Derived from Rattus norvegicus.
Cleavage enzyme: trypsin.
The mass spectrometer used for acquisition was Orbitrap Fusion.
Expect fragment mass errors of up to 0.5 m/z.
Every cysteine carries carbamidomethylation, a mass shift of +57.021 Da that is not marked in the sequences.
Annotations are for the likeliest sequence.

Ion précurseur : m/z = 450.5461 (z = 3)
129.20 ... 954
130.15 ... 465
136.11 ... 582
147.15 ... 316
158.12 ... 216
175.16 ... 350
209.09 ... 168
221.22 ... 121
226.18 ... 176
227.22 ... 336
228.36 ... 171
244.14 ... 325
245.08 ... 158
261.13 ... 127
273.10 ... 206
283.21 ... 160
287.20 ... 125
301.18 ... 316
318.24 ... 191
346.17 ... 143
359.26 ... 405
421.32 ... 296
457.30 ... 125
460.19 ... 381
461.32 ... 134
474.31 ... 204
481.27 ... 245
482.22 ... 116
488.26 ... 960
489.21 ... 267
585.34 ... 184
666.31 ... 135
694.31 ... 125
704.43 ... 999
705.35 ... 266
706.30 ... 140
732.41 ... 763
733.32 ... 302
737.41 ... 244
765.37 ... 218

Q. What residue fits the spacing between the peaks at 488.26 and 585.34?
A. The match is proline (P): gap 97.08, residue mass 97.05.

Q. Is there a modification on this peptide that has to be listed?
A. No, none to report.

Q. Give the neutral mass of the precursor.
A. Result 1348.616 Da; calc: (m/z − 1.00728) × 3.

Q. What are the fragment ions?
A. 147.15 y1 +K; 261.13 y2 +N; 318.24 y3 +G; 481.27 y4 +Y; 765.37 y6 +FH; 244.14 b2 +SR; 359.26 b3 +D; 488.26 b4 +E; 585.34 b5 +P; 732.41 b6 +F; 129.20 y1-H2O; 226.18 b2-H2O; 136.11 immonium Y; 489.21 b4 iso1; 733.32 b6 iso1

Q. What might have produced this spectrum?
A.
* SRDEPFHYGNK, 0.99

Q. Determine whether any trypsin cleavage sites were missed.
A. Missed cleavage count: 1; located after R2.

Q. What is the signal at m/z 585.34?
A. It is b5 at m/z 585.34: the first 5 residues (SRDEP), charge 1+.